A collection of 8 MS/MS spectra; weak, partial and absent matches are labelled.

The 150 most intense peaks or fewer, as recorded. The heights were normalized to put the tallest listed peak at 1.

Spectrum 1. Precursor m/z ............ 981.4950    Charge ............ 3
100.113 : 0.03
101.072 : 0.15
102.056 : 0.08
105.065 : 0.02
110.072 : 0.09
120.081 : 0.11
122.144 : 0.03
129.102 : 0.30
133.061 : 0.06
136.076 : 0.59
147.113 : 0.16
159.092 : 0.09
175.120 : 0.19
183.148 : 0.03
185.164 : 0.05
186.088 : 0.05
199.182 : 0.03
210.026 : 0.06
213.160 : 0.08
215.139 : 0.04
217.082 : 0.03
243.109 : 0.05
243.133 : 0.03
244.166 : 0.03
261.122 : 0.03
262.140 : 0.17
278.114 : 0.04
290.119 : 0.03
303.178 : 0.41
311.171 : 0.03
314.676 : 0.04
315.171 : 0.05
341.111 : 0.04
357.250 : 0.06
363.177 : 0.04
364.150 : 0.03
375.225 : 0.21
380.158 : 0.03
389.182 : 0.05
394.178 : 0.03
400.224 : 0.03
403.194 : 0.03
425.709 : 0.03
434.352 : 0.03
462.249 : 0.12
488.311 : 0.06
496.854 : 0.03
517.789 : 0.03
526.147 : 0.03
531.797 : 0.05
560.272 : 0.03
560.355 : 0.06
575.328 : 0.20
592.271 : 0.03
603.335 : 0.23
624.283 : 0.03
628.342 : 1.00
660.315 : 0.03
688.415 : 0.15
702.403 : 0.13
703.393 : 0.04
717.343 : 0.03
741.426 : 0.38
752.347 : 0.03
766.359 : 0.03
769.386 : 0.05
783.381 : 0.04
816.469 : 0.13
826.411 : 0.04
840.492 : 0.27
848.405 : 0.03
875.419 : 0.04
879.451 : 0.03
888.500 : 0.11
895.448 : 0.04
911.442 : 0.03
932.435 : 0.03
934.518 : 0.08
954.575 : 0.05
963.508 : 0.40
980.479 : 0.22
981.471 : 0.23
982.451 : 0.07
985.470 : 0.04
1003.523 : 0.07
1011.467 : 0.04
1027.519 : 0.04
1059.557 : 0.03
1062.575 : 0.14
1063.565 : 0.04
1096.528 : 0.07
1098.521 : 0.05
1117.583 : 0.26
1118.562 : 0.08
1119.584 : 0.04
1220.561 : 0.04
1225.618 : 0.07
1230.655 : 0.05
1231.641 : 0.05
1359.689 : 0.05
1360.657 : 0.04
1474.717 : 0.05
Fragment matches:
mz,ion
147.113,y1 +K
262.140,y2 +D
375.225,y3 +I
488.311,y4 +I
603.335,y5 +D
702.403,y6 +V
888.500,y8 +SV
1003.523,y9 +D
1117.583,y10 +N
1230.655,y11 +I
1359.689,y12 +E
1474.717,y13 +D
363.177,b4
462.249,b5 +V
575.328,b6 +I
688.415,b7 +L
816.469,b8 +Q
963.508,b9 +M(ox)
1062.575,b10 +V
531.797,b10^2
1225.618,b11 +Y
129.102,y1-H2O
400.224,b8-NH3^2
783.381,b14-NH3^2
101.072,a2
185.164,int(VI-CO)
213.160,int(VI)
215.139,int(EI-CO)
243.109,int(NQ)
243.133,int(EI)
278.114,int(YN)
389.182,int(LQM(ox))
560.355,int(PHVIL)
102.056,immonium E
110.072,immonium H
136.076,immonium Y
Candidate: GAPHVILQM(ox)VYNQDEINDSVVDIIDK selected as M+1
Estimated confidence: almost certain, 98%
Close rivals: n/a
Share of listed intensity explained: 47%
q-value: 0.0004
Order not fixed by the main ion series: G1-H4, N12-Q13, S19-V20

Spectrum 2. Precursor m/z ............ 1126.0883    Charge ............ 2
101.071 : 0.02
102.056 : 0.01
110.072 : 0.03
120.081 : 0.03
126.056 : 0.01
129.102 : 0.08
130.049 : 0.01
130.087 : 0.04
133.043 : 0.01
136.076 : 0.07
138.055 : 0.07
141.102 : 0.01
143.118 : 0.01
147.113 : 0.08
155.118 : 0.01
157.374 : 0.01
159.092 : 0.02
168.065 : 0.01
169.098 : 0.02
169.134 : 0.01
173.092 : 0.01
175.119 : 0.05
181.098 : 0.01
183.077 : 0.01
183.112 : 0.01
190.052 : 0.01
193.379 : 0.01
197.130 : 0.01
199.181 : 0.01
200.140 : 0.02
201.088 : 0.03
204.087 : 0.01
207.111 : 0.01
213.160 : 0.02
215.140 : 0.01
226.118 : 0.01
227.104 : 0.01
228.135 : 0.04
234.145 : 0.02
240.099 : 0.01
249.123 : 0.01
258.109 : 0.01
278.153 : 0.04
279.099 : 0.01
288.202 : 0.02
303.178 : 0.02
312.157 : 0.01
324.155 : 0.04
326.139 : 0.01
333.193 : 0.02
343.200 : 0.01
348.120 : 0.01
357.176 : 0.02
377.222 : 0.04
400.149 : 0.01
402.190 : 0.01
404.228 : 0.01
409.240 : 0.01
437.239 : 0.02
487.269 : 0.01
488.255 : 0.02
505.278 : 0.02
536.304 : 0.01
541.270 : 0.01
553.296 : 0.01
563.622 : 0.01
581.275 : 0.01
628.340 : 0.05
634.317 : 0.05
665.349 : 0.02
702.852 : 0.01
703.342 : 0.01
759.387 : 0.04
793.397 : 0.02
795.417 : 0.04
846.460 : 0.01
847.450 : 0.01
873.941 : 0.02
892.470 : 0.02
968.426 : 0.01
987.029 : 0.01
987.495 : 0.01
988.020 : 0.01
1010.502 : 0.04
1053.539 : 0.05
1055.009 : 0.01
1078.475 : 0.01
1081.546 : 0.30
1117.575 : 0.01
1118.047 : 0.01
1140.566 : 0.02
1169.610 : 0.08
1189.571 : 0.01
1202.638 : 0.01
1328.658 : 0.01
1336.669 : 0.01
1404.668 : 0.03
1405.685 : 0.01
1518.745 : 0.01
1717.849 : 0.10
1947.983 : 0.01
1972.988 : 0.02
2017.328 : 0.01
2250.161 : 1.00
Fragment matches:
mz,ion
147.113,y1 +K
278.153,y2 +M
377.222,y3 +V
505.278,y4 +Q
634.317,y5 +E
846.460,y7 +LV
1169.610,y10 +PPE
581.275,b5
795.417,b7 +TL
1010.502,b9 +TN
1081.546,b10 +A
541.270,b10^2
1404.668,b13 +PPE
702.852,b13^2
759.387,b14^2 +L
1972.988,b18
987.029,b18^2
129.102,y1-H2O
130.087,y1-NH3
487.269,y4-H2O
488.255,y4-NH3
1336.669,y12-H2O
1053.539,a10
2250.161,prec
324.155,int(PPE)
357.176,int(VEQ)
437.239,int(PPEL)
536.304,int(PPELV)
665.349,int(PPELVE)
101.071,immonium Q
102.056,immonium E
120.081,immonium F
136.076,immonium Y
Candidate: RGGYFTLTNAPPELVEQVMK selected as M+1
Estimated confidence: almost certain, 99%
Close rivals: n/a
Share of listed intensity explained: 67%
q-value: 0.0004
Order not fixed by the main ion series: R1-F5, T6-L7, T8-N9, P11-E13

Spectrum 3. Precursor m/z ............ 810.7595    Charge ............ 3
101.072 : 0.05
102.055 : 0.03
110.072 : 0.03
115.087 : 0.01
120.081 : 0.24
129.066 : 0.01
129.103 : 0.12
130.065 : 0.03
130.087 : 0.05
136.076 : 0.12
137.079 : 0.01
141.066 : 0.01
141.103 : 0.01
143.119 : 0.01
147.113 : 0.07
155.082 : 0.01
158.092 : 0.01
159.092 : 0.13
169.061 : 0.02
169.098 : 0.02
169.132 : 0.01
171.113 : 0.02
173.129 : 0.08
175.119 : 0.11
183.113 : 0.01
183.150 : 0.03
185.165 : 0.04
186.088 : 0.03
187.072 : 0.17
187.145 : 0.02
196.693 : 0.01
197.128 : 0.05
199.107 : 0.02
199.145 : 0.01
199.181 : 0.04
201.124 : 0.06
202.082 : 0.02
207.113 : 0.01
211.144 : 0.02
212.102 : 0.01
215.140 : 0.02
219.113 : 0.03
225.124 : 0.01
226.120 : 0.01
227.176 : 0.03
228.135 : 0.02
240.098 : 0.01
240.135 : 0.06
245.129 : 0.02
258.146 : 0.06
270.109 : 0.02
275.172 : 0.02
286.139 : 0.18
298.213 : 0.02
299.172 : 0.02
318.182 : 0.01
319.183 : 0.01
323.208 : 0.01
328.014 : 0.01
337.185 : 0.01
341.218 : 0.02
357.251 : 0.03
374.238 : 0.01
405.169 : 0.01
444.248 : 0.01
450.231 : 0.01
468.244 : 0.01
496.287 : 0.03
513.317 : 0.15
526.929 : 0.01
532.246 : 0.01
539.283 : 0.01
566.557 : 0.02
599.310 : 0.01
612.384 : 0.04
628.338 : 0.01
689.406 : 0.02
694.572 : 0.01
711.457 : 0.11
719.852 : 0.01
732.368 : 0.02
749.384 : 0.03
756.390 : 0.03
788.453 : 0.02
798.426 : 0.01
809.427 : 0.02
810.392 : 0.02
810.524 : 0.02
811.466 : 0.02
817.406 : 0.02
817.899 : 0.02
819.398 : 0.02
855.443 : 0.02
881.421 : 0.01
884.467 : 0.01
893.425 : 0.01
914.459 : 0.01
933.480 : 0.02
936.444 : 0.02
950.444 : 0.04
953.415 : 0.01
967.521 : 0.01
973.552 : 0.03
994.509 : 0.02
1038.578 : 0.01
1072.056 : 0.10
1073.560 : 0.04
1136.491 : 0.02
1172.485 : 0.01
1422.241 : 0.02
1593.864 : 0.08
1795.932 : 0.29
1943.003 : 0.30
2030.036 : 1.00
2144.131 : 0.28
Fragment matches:
mz,ion
175.119,y1 +R
513.317,y4 +PQI
612.384,y5 +V
711.457,y6 +V
689.406,y11^2
1593.864,y13 +TD
1795.932,y15 +SD
1943.003,y16 +F
2030.036,y17 +S
1072.056,y18^2 +I
187.072,b2 +EG
286.139,b3 +V
936.444,b9
158.092,y1-NH3
496.287,y4-NH3
169.061,b2-H2O
468.244,b5-H2O
102.055,a1
258.146,a3
169.132,int(VP-CO)
173.129,int(IS-CO)
183.113,int(IS-H2O)
197.128,int(VP)
199.145,int(VV)
201.124,int(IS)
226.120,int(PQ)
298.213,int(VVV)
101.072,immonium Q
120.081,immonium F
136.076,immonium Y
137.079,immonium Y M+1
Candidate: EGVISFSDTDRFTYVVVPQIR selected as M+2
Estimated confidence: almost certain, 99%
Close rivals: n/a
Share of listed intensity explained: 62%
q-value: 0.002
Order not fixed by the main ion series: E1-G2, S7-D8, R11-V15, P18-I20

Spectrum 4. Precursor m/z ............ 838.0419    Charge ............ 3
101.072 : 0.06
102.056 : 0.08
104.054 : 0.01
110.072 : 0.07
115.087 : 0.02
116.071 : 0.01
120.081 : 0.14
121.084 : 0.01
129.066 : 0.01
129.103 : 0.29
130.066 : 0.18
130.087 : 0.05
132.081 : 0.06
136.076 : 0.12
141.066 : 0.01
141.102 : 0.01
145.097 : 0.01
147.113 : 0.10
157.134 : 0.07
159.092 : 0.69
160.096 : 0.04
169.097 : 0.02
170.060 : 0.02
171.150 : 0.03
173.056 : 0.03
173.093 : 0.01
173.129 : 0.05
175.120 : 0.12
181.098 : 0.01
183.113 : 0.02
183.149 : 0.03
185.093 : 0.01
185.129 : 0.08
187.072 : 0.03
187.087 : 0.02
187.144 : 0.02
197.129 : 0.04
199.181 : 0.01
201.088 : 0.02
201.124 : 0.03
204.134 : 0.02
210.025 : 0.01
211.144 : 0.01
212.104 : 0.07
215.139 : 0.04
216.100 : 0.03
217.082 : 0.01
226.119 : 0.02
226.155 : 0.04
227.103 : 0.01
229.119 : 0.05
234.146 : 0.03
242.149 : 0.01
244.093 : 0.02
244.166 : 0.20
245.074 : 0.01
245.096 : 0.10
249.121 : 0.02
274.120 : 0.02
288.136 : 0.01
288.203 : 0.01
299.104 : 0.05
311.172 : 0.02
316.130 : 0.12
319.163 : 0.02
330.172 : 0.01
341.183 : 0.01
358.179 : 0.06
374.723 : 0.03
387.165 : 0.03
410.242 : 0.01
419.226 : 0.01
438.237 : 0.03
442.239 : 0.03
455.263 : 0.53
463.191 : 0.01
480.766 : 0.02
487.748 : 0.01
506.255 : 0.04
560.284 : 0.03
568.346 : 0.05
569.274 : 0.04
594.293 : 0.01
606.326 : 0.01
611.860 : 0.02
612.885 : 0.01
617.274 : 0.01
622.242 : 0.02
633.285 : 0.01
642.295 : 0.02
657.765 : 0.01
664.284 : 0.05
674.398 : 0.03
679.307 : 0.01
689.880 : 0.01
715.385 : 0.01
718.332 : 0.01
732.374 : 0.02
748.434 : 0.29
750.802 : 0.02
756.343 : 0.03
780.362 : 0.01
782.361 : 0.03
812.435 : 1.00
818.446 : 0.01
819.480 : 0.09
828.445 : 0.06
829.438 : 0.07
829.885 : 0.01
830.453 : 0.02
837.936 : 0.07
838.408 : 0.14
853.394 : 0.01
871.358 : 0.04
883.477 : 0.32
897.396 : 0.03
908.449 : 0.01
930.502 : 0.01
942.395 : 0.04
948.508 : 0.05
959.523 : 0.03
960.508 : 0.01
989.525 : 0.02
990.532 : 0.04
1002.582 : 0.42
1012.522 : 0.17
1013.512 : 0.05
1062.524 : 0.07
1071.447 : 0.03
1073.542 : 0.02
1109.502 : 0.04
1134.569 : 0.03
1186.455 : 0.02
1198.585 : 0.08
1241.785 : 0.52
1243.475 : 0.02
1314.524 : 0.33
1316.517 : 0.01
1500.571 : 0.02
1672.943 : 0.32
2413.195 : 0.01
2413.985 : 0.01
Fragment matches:
mz,ion
147.113,y1 +K
244.166,y2 +P
455.263,y4 +PN
568.346,y5 +I
715.385,y6 +M(ox)
812.435,y7 +P
883.477,y8 +A
442.239,y8^2
1012.522,y9 +E
1198.585,y10 +W
226.155,b2 +KP
341.183,b3 +D
642.295,b5 +DW
756.343,b6 +N
871.358,b7 +D
942.395,b8 +A
1071.447,b9 +E
1186.455,b10 +D
1243.475,b11 +G
622.242,b11^2
1314.524,b12 +A
657.765,b12^2
750.802,b13^2 +W
129.103,y1-H2O
130.087,y1-NH3
438.237,y4-NH3
748.434,y7-CH4SO
410.242,y8-CH4SO^2
463.191,b8-NH3^2
101.072,int(GA-CO)
129.066,int(GA)
141.102,int(AP-CO)
169.097,int(AP)
173.056,int(DG)
173.093,int(AE-CO)
183.149,int(IP-CO)
187.072,int(DA)
201.088,int(AE)
211.144,int(IP)
212.104,int(PN)
244.093,int(DGA)
245.096,int(PM(ox))
288.136,int(WE-CO)
316.130,int(WE)
358.179,int(PM(ox)I)
387.165,int(AWE)
569.274,int(PM(ox)IPN)
102.056,immonium E
104.054,immonium M
159.092,immonium W
160.096,immonium W M+1
Candidate: KPDDWNDAEDGAWEAPM(ox)IPNPK
Estimated confidence: more likely than not, 75%
Close rivals: n/a

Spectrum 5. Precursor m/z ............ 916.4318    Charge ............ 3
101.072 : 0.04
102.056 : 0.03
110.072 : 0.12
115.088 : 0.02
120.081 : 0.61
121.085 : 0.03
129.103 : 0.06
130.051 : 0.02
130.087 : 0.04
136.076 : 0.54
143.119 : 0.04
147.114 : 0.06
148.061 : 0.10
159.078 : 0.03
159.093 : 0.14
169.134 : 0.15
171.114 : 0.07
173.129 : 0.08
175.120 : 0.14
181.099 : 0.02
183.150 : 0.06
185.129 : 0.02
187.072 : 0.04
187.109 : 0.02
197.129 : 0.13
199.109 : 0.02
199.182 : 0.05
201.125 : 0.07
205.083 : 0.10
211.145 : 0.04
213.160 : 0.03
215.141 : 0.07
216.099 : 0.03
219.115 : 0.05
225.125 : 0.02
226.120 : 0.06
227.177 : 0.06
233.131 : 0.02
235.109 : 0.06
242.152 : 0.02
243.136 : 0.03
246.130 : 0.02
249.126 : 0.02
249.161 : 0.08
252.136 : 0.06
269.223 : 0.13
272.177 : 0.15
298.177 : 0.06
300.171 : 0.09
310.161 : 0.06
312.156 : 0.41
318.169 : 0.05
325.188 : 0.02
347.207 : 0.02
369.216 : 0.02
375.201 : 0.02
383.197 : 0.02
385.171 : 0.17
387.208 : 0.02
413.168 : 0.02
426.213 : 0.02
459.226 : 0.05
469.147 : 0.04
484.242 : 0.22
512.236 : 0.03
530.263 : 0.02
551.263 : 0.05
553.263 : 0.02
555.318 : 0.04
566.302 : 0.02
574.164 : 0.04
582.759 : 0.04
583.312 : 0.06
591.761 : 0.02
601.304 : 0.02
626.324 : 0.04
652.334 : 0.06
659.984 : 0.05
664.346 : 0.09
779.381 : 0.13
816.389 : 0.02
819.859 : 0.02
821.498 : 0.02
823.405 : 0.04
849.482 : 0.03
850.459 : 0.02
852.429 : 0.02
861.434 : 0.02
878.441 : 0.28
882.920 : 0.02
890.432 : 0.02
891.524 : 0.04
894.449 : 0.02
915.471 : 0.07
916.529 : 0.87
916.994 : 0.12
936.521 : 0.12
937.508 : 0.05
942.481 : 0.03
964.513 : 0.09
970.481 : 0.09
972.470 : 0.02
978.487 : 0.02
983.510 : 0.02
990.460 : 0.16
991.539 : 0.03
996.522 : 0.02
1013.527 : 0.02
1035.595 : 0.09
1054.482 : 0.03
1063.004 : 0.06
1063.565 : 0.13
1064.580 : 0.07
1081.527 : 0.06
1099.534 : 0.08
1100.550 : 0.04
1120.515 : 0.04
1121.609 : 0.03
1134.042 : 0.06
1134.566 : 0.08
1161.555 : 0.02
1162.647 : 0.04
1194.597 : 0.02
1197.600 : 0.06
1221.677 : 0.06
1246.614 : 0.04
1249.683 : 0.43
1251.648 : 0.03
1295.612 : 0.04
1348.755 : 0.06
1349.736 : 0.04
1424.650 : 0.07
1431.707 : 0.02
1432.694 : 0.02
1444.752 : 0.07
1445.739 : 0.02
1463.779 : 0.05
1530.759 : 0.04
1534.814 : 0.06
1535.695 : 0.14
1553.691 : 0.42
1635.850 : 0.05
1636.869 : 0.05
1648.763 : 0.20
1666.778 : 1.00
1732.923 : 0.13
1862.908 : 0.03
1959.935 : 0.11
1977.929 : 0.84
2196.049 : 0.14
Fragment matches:
mz,ion
148.061,y1 +E
205.083,y2 +G
318.169,y3 +L
1081.527,y10
1194.597,y11 +L
243.136,b2 +EI
591.761,b9^2
1295.612,b10 +I
1424.650,b11 +E
1553.691,b12 +E
1666.778,b13 +L
1862.908,b15 +PV
1977.929,b16 +D
1063.004,b17^2 +F
2196.049,b18 +A
1134.042,b19^2 +A
130.051,y1-H2O
187.072,y2-H2O
225.125,b2-H2O
582.759,b9-H2O^2
1535.695,b12-H2O
1648.763,b13-H2O
1959.935,b16-H2O
1054.482,b17-NH3^2
102.056,a1
215.141,a2
143.119,int(LG-CO)
169.134,int(PV-CO)
171.114,int(LG)
183.150,int(LP-CO)
197.129,int(PV)
211.145,int(LP)
219.115,int(FA)
235.109,int(AY)
242.152,int(QI)
312.156,int(PVD)
459.226,int(PVDF)
530.263,int(PVDFA)
601.304,int(PVDFAA)
101.072,immonium Q
110.072,immonium H
120.081,immonium F
136.076,immonium Y
121.085,immonium F M+1
Candidate: EIESHYH(cam)TQIEELPVDFAAYLGE
Estimated confidence: less likely, 35%
Close rivals: EIESH(cam)YHTQIEELPVDFAAYLGE, less likely, 35%
The peaks do not settle the modification site.

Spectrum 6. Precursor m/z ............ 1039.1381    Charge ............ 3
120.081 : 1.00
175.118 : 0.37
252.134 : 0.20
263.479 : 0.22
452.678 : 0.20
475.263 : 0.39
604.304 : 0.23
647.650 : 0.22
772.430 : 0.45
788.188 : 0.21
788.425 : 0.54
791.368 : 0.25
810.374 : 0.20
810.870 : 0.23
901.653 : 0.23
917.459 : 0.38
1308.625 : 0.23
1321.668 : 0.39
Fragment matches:
mz,ion
175.118,y1 +R
475.263,y4 +TQA
604.304,y5 +E
788.425,y7 +AL
917.459,y8 +E
1308.625,y11 +EDF
810.374,y14^2 +PDV
120.081,immonium F
810.870,y14^2 M+1
Candidate: AASADGFNPSNTGAFSPDVEDFEALETQAR selected as M+1
Estimated confidence: about even, 60%
Close rivals: n/a

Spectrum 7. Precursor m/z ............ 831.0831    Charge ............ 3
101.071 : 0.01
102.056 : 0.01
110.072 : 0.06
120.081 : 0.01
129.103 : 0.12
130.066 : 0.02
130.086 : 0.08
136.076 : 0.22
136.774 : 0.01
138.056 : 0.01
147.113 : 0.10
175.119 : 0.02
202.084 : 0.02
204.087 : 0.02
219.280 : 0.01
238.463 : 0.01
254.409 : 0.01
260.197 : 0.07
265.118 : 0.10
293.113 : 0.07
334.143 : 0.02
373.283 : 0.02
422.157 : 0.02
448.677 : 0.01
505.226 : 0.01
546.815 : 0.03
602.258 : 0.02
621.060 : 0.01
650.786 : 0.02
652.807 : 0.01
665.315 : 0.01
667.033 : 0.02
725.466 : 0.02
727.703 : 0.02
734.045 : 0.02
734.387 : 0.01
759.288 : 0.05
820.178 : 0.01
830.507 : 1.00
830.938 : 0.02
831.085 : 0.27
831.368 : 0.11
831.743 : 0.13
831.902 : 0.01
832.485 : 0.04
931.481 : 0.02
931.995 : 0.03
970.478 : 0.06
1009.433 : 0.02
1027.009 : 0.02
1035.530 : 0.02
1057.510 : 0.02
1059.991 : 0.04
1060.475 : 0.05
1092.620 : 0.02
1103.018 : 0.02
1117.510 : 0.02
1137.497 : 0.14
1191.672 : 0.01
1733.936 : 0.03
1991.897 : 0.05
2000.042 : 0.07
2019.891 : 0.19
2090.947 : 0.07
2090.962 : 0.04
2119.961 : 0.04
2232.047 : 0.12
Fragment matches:
mz,ion
147.113,y1 +K
260.197,y2 +L
373.283,y3 +L
1092.620,y9
546.815,y9^2
1191.672,y10 +V
931.481,y15^2
1035.530,y17^2 +AH
293.113,b2 +YE
422.157,b3 +E
759.288,b6 +AHE
448.677,b7^2 +H
1009.433,b8 +L
505.226,b8^2
1137.497,b9 +Q
650.786,b10^2 +Y
2019.891,b16
1059.991,b17^2 +V
2232.047,b18 +L
129.103,y1-H2O
130.086,y1-NH3
265.118,a2
1991.897,a16
831.085,prec^3
101.071,immonium Q
102.056,immonium E
110.072,immonium H
136.076,immonium Y
Candidate: YEEAHEHLQYVTSH(cam)THVLLK
Estimated confidence: less likely, 35%
Close rivals: YEEAHEHLQYVTSHTH(cam)VLLK, less likely, 35%
The peaks do not settle the modification site.

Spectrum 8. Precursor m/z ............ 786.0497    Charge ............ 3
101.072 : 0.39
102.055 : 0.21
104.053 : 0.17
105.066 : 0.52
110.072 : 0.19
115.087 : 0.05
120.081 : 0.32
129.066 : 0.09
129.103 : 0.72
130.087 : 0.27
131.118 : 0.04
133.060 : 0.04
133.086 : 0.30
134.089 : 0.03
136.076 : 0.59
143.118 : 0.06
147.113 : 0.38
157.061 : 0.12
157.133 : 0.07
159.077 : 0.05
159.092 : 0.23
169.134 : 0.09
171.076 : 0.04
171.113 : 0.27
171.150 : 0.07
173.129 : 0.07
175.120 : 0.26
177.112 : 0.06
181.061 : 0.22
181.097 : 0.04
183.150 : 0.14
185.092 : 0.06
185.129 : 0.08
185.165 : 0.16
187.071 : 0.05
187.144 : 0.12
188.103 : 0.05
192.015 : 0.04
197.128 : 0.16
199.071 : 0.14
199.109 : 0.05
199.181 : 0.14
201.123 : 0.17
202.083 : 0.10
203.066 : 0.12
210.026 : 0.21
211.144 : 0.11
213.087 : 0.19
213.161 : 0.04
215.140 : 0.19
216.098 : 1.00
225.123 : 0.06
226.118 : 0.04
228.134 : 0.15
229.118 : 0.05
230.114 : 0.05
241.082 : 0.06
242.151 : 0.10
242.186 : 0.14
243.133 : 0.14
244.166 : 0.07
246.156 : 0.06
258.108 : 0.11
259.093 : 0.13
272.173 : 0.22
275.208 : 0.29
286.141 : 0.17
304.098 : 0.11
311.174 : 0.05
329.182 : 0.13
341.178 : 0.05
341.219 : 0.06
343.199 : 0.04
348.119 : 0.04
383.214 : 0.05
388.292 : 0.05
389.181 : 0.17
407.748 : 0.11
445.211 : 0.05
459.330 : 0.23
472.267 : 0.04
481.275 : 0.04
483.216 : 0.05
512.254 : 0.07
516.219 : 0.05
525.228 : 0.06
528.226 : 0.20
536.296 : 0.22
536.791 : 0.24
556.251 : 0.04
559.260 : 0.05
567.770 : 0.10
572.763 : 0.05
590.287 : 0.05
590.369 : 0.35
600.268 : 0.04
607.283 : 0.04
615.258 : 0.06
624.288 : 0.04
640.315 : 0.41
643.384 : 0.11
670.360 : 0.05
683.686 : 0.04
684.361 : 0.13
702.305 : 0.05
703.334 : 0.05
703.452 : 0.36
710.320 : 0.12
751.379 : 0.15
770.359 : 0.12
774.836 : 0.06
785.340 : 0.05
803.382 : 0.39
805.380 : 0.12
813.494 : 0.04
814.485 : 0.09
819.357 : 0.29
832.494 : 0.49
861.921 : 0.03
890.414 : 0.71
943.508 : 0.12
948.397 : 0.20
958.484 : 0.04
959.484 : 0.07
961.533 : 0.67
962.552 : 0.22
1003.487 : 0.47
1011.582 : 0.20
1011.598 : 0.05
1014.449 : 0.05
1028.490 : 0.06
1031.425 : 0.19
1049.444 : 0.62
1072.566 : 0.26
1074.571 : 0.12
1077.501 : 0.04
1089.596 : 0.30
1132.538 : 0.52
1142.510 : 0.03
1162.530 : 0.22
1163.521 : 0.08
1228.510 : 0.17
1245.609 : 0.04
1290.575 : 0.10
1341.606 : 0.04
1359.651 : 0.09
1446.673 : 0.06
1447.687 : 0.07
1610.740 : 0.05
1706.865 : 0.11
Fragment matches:
mz,ion
175.120,y1 +R
246.156,y2 +A
383.214,y3 +H
512.254,y4 +E
640.315,y6 +GA
803.382,y7 +Y
890.414,y8 +S
1003.487,y9 +L
1132.538,y10 +E
1245.609,y11 +L
1359.651,y12 +N
1446.673,y13 +S
805.380,y14^2 +Y
861.921,y15^2 +L
216.098,b2 +SQ
329.182,b3 +L
199.071,b2-NH3
311.174,b3-H2O
483.216,b5-H2O
1447.687,b13-NH3
188.103,a2
258.108,int(GAE)
286.141,int(LGD)
304.098,int(GDM)
101.072,immonium Q
102.055,immonium E
104.053,immonium M
110.072,immonium H
136.076,immonium Y
Candidate: SQLGDMLYSNLELSYGAEHAR selected as M+2
Estimated confidence: highly likely, 90%
Close rivals: n/a
Share of listed intensity explained: 29%
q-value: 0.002
Order not fixed by the main ion series: S1-Q2, G4-M6, G16-A17

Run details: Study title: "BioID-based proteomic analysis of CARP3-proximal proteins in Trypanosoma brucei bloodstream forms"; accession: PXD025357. The sample derives from Trypanosoma brucei. Protease for the digest: trypsin. Acquisition instrument: Q Exactive. These are deconvoluted peaks, so an ion of higher charge, the precursor included, can appear at its 1+ m/z.